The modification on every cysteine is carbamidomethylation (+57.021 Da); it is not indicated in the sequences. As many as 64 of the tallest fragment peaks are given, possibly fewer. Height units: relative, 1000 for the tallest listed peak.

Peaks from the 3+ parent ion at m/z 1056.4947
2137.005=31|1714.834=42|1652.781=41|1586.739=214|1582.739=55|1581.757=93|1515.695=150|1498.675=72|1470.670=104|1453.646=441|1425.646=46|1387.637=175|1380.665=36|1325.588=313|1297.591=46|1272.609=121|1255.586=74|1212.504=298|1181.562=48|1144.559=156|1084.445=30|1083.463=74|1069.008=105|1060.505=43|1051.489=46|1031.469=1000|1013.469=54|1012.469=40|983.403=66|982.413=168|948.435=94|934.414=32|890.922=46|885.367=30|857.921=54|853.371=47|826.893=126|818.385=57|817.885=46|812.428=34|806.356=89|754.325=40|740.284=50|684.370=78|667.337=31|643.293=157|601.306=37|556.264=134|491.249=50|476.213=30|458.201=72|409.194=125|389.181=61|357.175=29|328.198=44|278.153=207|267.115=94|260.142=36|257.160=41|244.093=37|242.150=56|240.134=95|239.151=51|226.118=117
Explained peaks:
y2 +MK	278.153
y3 +M	409.194
y4 +F	556.264
y5 +S	643.293
y6 +Y	806.356
y7 +Q	934.414
y8 +P	1031.469
y9 +L	1144.559
y10 +Q	1272.609
y11 +D	1387.637
y12 +Q	1515.695
y13 +A	1586.739
y14 +K	1714.834
y14(2+)	857.921
b5	740.284
b6 +L	853.371
b7 +E	982.413
b8 +T	1083.463
b9 +E	1212.504
b10 +L	1325.588
b11 +Q	1453.646
b12 +K	1581.757
b13 +A	1652.781
b13(2+)	826.893
b14(2+) +Q	890.922
b15(2+) +D	948.435
b16(2+) +Q	1012.469
b17 +L	2137.005
b17(2+)	1069.008
b19(2+) +PQ	1181.562
y2-H2O	260.142
y8-H2O	1013.469
y10-NH3	1255.586
y12-NH3	1498.675
b13-H2O(2+)	817.885
b13-NH3(2+)	818.385
b17-NH3(2+)	1060.505
b21-H2O(2+)	1297.591
a2	267.115
a11	1425.646
int. PQ	226.118
int. LQ	242.150
int. QD	244.093
int. QK	257.160
int. QKA	328.198
int. DQL	357.175
int. PQY	389.181
int. PQYS	476.213
int. PQYSFM	754.325
Sequence: MYCERLETELQKAQDQLPQYSFMMK (0.99)
Modifications: only the fixed ones
Chemical formula: C137H215N35O43S4
Precursor mass error: +0.8 ppm
Share of listed intensity explained: 87%
Bond coverage: 19 of 24
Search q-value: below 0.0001
Protein match: Ribosomal protein L22p/L17e (LtaPh_2208300, A0A640KFR6)
Protein positions: 113-137
Organism: Leishmania tarentolae

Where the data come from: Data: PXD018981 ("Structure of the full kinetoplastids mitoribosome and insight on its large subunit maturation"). The study covers Leishmania tarentolae and Trypanosoma cruzi cruzi. Cleavage enzyme: trypsin. Instrument and fragmentation method: Q Exactive, HCD.